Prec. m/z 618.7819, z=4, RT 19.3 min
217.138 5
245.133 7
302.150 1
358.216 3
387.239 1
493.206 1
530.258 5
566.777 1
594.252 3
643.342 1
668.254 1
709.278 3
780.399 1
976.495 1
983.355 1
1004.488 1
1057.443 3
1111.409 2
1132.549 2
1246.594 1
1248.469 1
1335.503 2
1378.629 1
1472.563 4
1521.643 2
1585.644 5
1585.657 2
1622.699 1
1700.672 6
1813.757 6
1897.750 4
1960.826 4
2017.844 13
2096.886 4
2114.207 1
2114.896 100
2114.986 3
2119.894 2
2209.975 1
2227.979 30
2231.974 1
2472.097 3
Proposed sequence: MLLPGFIDIHSHGAGGC(+57.02)DTC(+57.02)DAK
How sure: confident
Modified residues: carbamidomethylation on C17 and carbamidomethylation on C20
Mass error: -1.9 ppm
Backbone bonds with an ion: 15 of 22
Source protein: N-acetylglucosamine-6-phosphate deacetylase (Amuc_0948, B2UQP5)
Location: 52-74
Peak assignments: a2+ (217.14) | b2+ (245.13) | internal PGF (302.15) | b3+ (358.22) | y4+ (493.21) | internal PGFID (530.26) | y5+ (594.25) | internal PGFIDI (643.34) | y13++ (668.25) | y6+ (709.28) | y9+ (983.36) | y11+ (1111.41) | y12+ (1248.47) | y13+ (1335.50) | y14+ (1472.56) | y15+ (1585.64) | y16+ (1700.67) | y17+ (1813.76) | y18+ (1960.83) | y19+ (2017.84) | y20-H2O+ (2096.89) | y20+ (2114.90) | y21-H2O+ (2209.98) | y21+ (2227.98) | precursor+ (2472.10)

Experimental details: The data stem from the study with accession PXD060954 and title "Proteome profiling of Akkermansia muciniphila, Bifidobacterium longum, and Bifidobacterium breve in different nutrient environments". This one is from Akkermansia muciniphila ATCC BAA-835. Recorded for this sample: strain: ATCC BAA-835; treatment: monoculture; medium: BHI base medium; material: cell pellet; time: 24 h. The digesting enzyme was trypsin. Run on timsTOF Pro.